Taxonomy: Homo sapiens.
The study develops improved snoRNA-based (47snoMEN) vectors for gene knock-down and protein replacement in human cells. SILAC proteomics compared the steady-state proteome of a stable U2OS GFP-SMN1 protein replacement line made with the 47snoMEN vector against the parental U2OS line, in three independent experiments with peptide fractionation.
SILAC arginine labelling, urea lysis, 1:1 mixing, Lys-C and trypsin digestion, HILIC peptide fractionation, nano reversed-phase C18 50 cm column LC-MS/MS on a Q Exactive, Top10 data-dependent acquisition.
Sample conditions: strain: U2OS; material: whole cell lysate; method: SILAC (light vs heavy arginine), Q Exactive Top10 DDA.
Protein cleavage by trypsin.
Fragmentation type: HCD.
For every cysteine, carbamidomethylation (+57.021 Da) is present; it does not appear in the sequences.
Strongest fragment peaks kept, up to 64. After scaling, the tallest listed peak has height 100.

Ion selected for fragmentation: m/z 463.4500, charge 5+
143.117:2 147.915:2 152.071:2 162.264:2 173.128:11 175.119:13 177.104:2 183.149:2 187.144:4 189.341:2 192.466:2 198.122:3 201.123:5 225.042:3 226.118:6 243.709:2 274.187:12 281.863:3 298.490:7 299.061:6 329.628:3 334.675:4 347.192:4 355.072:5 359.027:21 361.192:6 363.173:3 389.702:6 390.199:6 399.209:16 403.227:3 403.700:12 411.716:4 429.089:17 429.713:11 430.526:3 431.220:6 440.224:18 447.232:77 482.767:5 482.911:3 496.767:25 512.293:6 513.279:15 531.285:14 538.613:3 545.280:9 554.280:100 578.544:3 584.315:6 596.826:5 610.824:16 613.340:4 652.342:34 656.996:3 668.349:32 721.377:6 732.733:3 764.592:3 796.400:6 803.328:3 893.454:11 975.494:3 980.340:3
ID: RLQN[Deamidated]AHTGLDLTVPQHQEVR, about even, 60%; alternatively RLQ[Deamidated]NAHTGLDLTVPQHQEVR, less likely, 30%
Precursor neutral mass: 2312.214 Da
Labelled peaks (first sequence): 175.119 is y1; 274.187 is y2; 403.227 is y3; 531.285 is y4; 668.349 is y5; 334.675 is y5 2+; 796.400 is y6; 893.454 is y7; 447.232 is y7 2+; 298.490 is y7 3+; 513.279 is b4; 584.315 is b5; 721.377 is b6; 361.192 is b6 2+; 411.716 is b7 2+; 440.224 is b8 2+; 496.767 is b9 2+; 554.280 is b10 2+; 610.824 is b11 2+; 389.702 is y6-H2O 2+; 390.199 is y6-NH3 2+; 431.220 is b8-H2O 2+; 975.494 is b9-NH3; 545.280 is b10-H2O 2+; 652.342 is b12-H2O 2+; 173.128 is internal TV-CO; 198.122 is internal PQ-CO; 201.123 is internal TV; 226.118 is internal PQ